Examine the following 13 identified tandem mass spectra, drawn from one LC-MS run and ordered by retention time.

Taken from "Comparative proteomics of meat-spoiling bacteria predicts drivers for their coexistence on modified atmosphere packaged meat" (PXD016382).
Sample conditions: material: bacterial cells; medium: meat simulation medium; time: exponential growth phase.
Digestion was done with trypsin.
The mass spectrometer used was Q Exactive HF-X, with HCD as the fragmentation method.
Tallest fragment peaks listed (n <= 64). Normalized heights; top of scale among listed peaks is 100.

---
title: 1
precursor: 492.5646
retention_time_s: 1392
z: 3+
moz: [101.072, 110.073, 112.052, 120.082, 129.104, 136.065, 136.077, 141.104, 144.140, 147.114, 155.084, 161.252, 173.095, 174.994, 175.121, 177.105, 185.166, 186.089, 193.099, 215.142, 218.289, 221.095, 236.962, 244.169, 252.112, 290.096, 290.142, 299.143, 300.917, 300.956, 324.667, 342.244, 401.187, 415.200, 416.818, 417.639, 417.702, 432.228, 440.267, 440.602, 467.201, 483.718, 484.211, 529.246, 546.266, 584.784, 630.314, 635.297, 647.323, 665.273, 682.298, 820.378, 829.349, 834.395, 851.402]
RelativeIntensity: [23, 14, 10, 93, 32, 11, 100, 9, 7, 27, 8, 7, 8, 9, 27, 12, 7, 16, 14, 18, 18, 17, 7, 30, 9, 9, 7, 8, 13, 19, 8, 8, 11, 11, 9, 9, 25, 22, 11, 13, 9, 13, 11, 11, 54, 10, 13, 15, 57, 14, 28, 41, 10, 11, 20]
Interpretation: TNHNSAGFTNQER
Match probability: 99%
Error: +11.5 ppm; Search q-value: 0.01; Residues whose order the peaks leave open: T1-N4, S5-A6, Q11-E12
Labelled peaks:
immonium Q	101.072
immonium H	110.073
immonium F	120.082
y1+	175.121
y3-NH3+	415.200
y7-NH3++	417.702
y3+	432.228
b4+	467.201
y4-NH3+	529.246
y4+	546.266
y5+	647.323
b7-NH3+	665.273
b7+	682.298
b8+	829.349
y7-NH3+	834.395
y7+	851.402

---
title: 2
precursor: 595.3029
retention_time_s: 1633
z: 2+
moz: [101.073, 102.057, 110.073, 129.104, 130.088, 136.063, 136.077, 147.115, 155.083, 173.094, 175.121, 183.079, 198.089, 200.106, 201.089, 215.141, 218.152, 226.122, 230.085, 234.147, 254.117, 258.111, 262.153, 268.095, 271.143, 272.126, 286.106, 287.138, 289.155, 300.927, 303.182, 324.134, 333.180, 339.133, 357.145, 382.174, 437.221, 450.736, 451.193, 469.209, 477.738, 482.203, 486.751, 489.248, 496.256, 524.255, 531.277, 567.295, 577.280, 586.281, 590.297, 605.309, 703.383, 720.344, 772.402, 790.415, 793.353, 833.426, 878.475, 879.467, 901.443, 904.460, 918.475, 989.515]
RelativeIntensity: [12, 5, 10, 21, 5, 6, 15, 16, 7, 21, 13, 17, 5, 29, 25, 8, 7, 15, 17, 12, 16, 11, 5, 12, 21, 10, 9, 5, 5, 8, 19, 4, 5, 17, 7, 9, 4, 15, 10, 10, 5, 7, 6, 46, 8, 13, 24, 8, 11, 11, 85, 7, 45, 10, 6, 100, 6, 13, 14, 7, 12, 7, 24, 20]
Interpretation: EAAQSLTGEQR
Match probability: 99%
Error: +14.9 ppm; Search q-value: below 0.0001; Residues whose order the peaks leave open: E1-A2, G8-E9
Labelled peaks:
immonium Q	101.073
a1+	102.057
a2+	173.094
y1+	175.121
b2-H2O+	183.079
int. AQ	200.106
b2+	201.089
int. LT	215.141
b3-H2O+	254.117
int. EQ	258.111
int. AAQ	271.143
b3+	272.126
y5-NH3++	287.138
y2+	303.182
b4-H2O+	382.174
y8-H2O++	450.736
b5-H2O+	469.209
y9-NH3++	486.751
y4+	489.248
y5+	590.297
y6+	703.383
y7-H2O+	772.402
y7+	790.415
y8-NH3+	901.443
y8+	918.475
y9+	989.515

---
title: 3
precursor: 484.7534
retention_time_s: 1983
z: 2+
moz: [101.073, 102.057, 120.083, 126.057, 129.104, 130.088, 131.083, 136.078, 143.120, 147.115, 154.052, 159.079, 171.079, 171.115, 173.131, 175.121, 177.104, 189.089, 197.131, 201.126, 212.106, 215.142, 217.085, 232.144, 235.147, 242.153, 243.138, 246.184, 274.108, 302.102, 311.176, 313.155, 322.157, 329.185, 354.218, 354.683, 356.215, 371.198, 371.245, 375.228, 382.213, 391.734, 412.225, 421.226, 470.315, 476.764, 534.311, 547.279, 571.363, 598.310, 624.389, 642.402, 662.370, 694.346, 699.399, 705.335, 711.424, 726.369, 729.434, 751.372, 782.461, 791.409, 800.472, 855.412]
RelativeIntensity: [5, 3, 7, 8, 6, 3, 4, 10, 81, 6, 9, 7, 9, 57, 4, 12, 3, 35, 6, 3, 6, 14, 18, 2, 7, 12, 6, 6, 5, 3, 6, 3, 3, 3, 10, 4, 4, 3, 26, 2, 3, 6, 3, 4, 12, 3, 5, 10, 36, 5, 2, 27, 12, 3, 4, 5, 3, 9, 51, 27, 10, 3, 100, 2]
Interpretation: LEQIYM(ox)R
Match probability: 90%
Error: +12.9 ppm; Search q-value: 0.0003; Residues whose order the peaks leave open: I4-Y5
Labelled peaks:
immonium Q	101.073
immonium E	102.057
immonium Y	136.078
y1+	175.121
a2+	215.142
b2+	243.138
y2+	322.157
b3+	371.198
y3-CH4SO+	421.226
y4-CH4SO+	534.311
y4+	598.310
y5-CH4SO+	662.370
y5+	726.369
y6+	855.412
Probable second peptide in the scan: SEGFGDEVK, 2+, precursor 484.23. Ions: y1+ 147.115, b2+ 217.085, y2+ 246.184, b3+ 274.108, y3+ 375.228, y5+ 547.279, y6+ 694.346, y7+ 751.372

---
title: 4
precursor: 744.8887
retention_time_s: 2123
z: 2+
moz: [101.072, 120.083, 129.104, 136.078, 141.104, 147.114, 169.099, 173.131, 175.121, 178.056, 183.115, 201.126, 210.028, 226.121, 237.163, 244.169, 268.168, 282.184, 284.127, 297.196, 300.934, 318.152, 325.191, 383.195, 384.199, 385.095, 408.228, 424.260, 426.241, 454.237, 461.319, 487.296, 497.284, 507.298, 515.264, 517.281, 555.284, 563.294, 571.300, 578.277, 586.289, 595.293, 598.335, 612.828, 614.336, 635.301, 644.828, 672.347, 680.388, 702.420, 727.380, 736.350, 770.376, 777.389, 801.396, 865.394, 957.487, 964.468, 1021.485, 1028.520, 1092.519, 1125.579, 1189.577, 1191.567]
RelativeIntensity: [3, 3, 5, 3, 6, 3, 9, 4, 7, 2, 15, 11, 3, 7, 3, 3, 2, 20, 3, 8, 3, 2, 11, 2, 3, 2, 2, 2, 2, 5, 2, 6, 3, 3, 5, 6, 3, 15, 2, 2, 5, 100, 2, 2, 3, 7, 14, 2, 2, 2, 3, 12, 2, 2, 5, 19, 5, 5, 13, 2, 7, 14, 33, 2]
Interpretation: VTVPAGVETGQQM(ox)R
Match probability: 99%
Error: +15.2 ppm; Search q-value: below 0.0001; Residues whose order the peaks leave open: V1-T2, Q11-M13
Labelled peaks:
immonium Q	101.072
int. PA-CO	141.104
int. PA	169.099
a2+	173.131
y1+	175.121
b2-H2O+	183.115
b2+	201.126
int. PAG	226.121
int. VPA	268.168
b3-H2O+	282.184
int. VPAG	325.191
int. PAGVE	454.237
b6-H2O+	507.298
int. PAGVET	555.284
y11-CH4SO++	563.294
y5-CH4SO+	571.300
y4+	578.277
y11-H2O++	586.289
y11++	595.293
y12-CH4SO++	612.828
y5+	635.301
y12++	644.828
y6-CH4SO+	672.347
y6+	736.350
y7-CH4SO+	801.396
y7+	865.394
y9-CH4SO+	957.487
y8+	964.468
y9+	1021.485
y10-CH4SO+	1028.520
y10+	1092.519
y11-CH4SO+	1125.579
y11+	1189.577

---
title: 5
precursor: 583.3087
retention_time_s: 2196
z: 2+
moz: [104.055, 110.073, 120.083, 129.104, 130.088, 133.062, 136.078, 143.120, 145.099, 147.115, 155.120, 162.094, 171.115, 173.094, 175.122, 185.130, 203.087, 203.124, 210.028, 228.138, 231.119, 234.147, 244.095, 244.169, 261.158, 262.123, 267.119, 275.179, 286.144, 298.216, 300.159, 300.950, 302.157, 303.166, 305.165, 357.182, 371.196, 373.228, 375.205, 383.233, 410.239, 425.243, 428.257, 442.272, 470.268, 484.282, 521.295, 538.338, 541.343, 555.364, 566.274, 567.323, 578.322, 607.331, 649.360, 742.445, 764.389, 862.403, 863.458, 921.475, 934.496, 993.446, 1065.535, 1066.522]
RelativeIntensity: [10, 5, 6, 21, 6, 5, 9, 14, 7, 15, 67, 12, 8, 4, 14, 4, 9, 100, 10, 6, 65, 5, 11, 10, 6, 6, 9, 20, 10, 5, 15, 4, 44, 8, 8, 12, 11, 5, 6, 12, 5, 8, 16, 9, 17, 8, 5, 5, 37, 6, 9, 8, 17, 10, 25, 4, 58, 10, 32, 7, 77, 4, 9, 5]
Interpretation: TMAVNAGSSSLK
Match probability: 90%
Error: +18.8 ppm; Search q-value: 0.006; Residues whose order the peaks leave open: T1-N5, S8-L11
Labelled peaks:
immonium M	104.055
y1-NH3+	130.088
y1+	147.115
y5+	521.295
y6+	578.322
y7+	649.360

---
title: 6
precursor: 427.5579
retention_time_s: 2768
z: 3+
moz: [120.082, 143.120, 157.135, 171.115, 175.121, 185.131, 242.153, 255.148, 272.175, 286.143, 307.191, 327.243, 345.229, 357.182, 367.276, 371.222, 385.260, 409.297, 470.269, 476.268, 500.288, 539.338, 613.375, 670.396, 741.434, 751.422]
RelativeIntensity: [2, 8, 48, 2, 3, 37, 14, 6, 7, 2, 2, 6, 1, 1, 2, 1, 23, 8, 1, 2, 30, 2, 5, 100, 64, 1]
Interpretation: DHPGIDGIMIGR
Match probability: 90%
Error: +13.7 ppm; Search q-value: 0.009; Residues whose order the peaks leave open: D1-I8, I10-G11
Labelled peaks:
y1+	175.121
y3+	345.229
y4+	476.268

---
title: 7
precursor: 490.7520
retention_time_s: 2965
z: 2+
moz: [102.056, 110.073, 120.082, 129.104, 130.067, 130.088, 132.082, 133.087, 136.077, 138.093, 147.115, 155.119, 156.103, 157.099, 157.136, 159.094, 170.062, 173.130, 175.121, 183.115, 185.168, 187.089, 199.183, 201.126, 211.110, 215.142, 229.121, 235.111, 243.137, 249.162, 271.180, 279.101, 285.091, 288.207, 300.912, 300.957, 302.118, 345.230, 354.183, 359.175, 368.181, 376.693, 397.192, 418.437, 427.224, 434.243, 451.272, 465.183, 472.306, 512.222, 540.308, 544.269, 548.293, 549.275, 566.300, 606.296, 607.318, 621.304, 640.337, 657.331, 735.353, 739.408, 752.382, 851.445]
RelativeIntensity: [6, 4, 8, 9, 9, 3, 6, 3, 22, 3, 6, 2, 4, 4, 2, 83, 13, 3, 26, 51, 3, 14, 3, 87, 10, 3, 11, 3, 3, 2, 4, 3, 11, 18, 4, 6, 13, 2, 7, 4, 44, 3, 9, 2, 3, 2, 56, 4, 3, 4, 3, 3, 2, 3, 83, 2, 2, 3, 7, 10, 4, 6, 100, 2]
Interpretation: EVWDYIR
Match probability: 99%
Error: +13.4 ppm; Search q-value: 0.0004; Residues whose order the peaks leave open: none
Labelled peaks:
a1+	102.056
immonium Y	136.077
immonium W	159.094
y1+	175.121
a2+	201.126
b2-H2O+	211.110
b2+	229.121
y2-NH3+	271.180
int. DY	279.101
y2+	288.207
int. WD	302.118
y5-NH3++	368.181
y5++	376.693
b3-H2O+	397.192
y3-NH3+	434.243
y3+	451.272
int. WDY	465.183
b4-H2O+	512.222
y4-H2O+	548.293
y4-NH3+	549.275
y4+	566.300
y5-NH3+	735.353
y5+	752.382
y6+	851.445

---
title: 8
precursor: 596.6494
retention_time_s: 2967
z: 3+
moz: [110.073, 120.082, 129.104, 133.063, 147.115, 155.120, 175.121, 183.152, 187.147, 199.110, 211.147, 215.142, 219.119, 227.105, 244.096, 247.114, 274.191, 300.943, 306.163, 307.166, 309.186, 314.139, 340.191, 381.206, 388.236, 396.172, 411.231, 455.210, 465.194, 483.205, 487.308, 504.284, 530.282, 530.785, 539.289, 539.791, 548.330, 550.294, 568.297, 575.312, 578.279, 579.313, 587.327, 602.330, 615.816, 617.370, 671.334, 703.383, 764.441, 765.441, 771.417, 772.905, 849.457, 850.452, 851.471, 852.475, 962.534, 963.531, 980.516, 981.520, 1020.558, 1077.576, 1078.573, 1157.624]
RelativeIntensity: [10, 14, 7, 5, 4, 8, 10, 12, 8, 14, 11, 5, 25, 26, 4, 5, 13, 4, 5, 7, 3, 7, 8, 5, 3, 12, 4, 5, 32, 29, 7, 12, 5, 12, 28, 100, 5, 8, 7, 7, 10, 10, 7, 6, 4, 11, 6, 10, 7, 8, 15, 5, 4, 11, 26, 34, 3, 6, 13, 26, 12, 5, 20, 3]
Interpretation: M(ox)VGVVEHGLFTDVVNR
Match probability: 99%
Error: +12.7 ppm; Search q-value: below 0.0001; Residues whose order the peaks leave open: M1-V2, G3-E6, V14-N15
Labelled peaks:
immonium H	110.073
immonium F	120.082
y1+	175.121
a2+	219.119
b2+	247.114
y3+	388.236
y4+	487.308
y10++	579.313
y5+	602.330
y6+	703.383
y14++	771.417
y7+	850.452
y8+	963.531
y9+	1020.558
y10+	1157.624
Probable second peptide in the scan: IPESFITEVR, 2+, precursor 595.83. Ions: b2+ 211.147, y2+ 274.191, b3+ 340.191, y4+ 504.284, y5+ 617.370, y6+ 764.441, y7+ 851.471, y8+ 980.516, y9+ 1077.576

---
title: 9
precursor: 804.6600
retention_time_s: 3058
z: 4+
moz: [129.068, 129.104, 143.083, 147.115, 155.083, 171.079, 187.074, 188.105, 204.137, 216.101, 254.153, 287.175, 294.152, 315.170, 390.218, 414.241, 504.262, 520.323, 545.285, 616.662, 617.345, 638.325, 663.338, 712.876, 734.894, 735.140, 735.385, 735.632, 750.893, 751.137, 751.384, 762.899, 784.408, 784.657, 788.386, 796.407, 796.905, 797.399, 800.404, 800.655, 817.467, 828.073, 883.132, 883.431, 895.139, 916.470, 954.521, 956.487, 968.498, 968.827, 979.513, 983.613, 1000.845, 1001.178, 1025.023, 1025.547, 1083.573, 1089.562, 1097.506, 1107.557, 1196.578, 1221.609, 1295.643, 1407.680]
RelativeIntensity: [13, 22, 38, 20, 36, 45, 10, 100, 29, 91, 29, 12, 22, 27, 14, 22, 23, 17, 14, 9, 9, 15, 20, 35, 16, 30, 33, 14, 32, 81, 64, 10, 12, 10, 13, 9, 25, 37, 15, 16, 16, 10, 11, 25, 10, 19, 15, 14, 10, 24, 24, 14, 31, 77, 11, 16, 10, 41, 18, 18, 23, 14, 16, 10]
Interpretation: NTPGVTGFLGSHGAGSKPNSLM(ox)PEEVDLLM(ox)K
Match probability: 90%
Error: +14.6 ppm; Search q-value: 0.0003; Residues whose order the peaks leave open: N1-T2, G4-V5, T6-F8, L9-M22, P23-E25, V26-D27
Labelled peaks:
y1-H2O+	129.104
y1+	147.115
a2+	188.105
b2+	216.101
int. PGV	254.153
y2+	294.152
int. NSL	315.170
y4+	520.323
y9++	545.285
y5-H2O+	617.345
p-NH3++++	800.404
p-NH3++++ isotope	800.655
b25+++	828.073
y26+++	916.470
y28+++	968.498
y28+++ isotope	968.827
y29+++	1000.845
y29+++ isotope	1001.178
y9+	1089.562
y23++	1221.609

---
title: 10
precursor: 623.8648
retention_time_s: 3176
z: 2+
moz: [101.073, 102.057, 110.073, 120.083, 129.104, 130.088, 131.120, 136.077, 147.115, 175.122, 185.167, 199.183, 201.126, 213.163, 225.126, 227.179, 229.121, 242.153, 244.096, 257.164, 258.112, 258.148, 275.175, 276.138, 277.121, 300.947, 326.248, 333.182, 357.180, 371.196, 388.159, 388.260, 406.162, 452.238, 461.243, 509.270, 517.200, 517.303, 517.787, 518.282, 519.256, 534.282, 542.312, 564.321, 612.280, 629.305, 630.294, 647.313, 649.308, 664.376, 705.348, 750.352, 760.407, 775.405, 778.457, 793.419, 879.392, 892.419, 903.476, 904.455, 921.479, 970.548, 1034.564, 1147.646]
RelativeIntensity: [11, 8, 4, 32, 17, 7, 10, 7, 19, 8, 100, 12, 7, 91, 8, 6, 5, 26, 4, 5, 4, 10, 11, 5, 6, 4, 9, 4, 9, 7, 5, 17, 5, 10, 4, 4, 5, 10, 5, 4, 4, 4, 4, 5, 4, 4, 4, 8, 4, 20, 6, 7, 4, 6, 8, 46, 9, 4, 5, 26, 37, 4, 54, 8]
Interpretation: VLLQEFELQK
Match probability: 99%
Error: +14.6 ppm; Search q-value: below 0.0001; Residues whose order the peaks leave open: none
Labelled peaks:
immonium Q	101.073
immonium E	102.057
immonium F	120.083
y1-H2O+	129.104
y1-NH3+	130.088
y1+	147.115
a2+	185.167
int. LL-CO	199.183
b2+	213.163
int. LL	227.179
int. LQ	242.153
y2-H2O+	257.164
int. QE	258.112
y2-NH3+	258.148
y2+	275.175
int. EF	277.121
b3+	326.248
int. LQE	371.196
y3+	388.260
y7-H2O++	452.238
y7++	461.243
y8-NH3++	509.270
y4+	517.303
y8++	517.787
y5+	664.376
y6-H2O+	775.405
y6+	793.419
y7-H2O+	903.476
y7-NH3+	904.455
y7+	921.479
y8+	1034.564
y9+	1147.646

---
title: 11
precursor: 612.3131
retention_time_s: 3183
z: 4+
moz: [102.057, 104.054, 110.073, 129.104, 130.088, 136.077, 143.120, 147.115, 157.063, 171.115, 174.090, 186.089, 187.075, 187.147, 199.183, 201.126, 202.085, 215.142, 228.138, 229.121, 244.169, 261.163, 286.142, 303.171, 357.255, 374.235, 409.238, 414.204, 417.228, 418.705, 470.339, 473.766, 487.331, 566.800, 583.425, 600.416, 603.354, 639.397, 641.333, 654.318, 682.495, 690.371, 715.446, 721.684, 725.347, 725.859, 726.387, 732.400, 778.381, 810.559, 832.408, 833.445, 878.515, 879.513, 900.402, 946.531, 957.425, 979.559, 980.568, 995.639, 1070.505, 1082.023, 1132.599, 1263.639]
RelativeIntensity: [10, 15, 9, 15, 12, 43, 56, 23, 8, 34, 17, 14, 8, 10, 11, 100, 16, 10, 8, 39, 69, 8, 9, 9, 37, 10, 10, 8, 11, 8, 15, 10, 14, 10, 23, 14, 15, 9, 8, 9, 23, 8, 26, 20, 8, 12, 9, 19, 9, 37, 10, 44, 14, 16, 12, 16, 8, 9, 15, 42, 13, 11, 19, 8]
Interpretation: LGISDTMHNTLMGELTENDKVK
Match probability: 99%
Error: +14.4 ppm; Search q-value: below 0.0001; Residues whose order the peaks leave open: S4-T10, G13-E14, N18-V21
Labelled peaks:
immonium E	102.057
immonium M	104.054
immonium H	110.073
y1-H2O+	129.104
y1-NH3+	130.088
a2+	143.120
y1+	147.115
b2+	171.115
y3-NH3+	357.255
y7++	417.228
y8++	473.766
y10++	566.800
y5+	603.354
y19+++	721.684
y6+	732.400
y21+++	778.381
y7+	833.445
y8+	946.531
b10+	1070.505
y19++	1082.023
y10+	1132.599
y11+	1263.639
Probable second peptide in the scan: NSLSHNLSTYDLLNIK, 3+, precursor 611.33. Ions: b2+ 202.085, y4+ 487.331, y5+ 600.416, y6+ 715.446, y7+ 878.515, y8+ 979.559

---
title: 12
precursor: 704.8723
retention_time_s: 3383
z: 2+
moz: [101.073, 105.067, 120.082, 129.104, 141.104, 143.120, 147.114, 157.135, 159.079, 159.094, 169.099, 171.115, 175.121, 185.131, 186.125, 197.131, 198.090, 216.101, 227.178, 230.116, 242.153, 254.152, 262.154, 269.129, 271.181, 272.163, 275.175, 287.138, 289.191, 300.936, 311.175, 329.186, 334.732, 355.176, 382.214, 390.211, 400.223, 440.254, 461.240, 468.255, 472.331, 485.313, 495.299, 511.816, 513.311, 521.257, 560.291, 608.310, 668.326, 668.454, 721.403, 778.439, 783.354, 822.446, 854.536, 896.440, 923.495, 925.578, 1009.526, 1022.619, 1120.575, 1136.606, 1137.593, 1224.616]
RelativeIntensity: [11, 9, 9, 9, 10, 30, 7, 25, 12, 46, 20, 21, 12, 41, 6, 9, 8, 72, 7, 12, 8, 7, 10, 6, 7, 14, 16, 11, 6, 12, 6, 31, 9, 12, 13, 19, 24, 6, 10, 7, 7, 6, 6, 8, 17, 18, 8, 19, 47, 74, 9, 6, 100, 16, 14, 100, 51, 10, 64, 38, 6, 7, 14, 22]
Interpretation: LASQLIDFMQSR
Match probability: 99%
Error: +8.5 ppm; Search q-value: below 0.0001; Residues whose order the peaks leave open: L1-A2
Labelled peaks:
immonium Q	101.073
immonium F	120.082
a2+	157.135
int. AS	159.079
y1+	175.121
b2+	185.131
int. SQ-H2O	198.090
int. SQ	216.101
int. LI	227.178
int. QL	242.153
b3-H2O+	254.152
y2+	262.154
int. ASQ-H2O	269.129
b3+	272.163
int. ASQ	287.138
int. SQL-H2O	311.175
int. SQL	329.186
b4-H2O+	382.214
y3+	390.211
b4+	400.223
a5+	485.313
b5-H2O+	495.299
b5+	513.311
y4+	521.257
y9-H2O++	560.291
y5+	668.326
y6+	783.354
y7+	896.440
y8+	1009.526
y9+	1137.593
y10+	1224.616

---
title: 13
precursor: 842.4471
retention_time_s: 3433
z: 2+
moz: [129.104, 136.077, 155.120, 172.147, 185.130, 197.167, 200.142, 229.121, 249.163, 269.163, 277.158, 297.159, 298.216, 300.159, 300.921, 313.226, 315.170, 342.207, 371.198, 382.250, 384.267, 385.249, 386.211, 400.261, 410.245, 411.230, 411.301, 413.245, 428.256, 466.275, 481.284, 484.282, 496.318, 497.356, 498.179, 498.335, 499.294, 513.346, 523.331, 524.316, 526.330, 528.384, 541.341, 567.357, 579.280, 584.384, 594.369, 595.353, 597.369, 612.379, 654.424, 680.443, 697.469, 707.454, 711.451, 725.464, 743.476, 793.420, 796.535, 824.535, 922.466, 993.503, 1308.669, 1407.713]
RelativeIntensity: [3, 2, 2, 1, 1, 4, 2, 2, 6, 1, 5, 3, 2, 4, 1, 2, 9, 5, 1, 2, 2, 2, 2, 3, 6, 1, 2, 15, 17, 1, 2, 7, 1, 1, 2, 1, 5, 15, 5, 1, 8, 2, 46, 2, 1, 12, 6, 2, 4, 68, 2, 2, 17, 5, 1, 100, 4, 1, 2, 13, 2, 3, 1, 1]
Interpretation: YIVDSLAETLSM(ox)TPK
Match probability: 90%
Error: +21.3 ppm; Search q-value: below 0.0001; Residues whose order the peaks leave open: Y1-I2, V3-L6, T9-L10, S11-K15
Labelled peaks:
y1-H2O+	129.104
immonium Y	136.077
a2+	249.163
b2+	277.158
y4-CH4SO+	428.256
y5+	579.280
y7+	793.420
y8+	922.466
y9+	993.503
y13+	1407.713